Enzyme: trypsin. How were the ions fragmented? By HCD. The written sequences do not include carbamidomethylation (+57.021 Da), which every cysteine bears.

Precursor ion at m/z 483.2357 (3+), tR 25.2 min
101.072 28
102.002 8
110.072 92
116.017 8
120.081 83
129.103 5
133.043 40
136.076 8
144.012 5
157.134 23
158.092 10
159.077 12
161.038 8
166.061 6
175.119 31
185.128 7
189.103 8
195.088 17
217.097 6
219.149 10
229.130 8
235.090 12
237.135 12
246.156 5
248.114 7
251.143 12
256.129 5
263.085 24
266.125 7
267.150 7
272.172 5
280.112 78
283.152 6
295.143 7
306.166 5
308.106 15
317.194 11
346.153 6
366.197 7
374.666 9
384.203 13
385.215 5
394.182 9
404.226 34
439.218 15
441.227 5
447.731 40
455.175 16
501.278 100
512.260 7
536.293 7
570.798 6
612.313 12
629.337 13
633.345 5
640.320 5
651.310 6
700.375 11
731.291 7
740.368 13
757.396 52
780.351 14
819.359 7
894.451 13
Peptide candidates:
  CFFVHGAQPSAAR, probability 99%
Modifications: only the fixed ones; Chemical formula: C64H94N20O17S; Monoisotopic mass: 1446.6827 Da; Precursor mass error: +1.8 ppm; Backbone bonds with an ion: 11 of 12; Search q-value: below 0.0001; Measured neutral mass: 1446.685 Da
Ions assigned:
101.07 → Imm-Q
110.07 → Imm-H
120.08 → Imm-F
133.04 → a1
158.09 → y1-NH3
159.08 → internal-SA
175.12 → y1
195.09 → internal-HG
229.13 → y2-NH3
237.14 → internal-VH
246.16 → y2
251.14 → y5^2+
256.13 → internal-PSA
266.13 → internal-HGA
267.15 → internal-FF-CO
280.11 → a2
295.14 → internal-FF
306.17 → y6-H2O^2+
308.11 → b2
317.19 → y3
346.15 → b5^2+
374.67 → b6^2+
384.20 → internal-FVH
394.18 → internal-HGAQ
404.23 → y4
439.22 → y9-NH3^2+
441.23 → internal-FVHG
447.73 → y9^2+
455.18 → b3
501.28 → y5
570.80 → y11^2+
612.31 → y6-NH3
629.34 → y6
700.38 → y7
740.37 → y8-NH3
757.40 → y8
819.36 → b7
894.45 → y9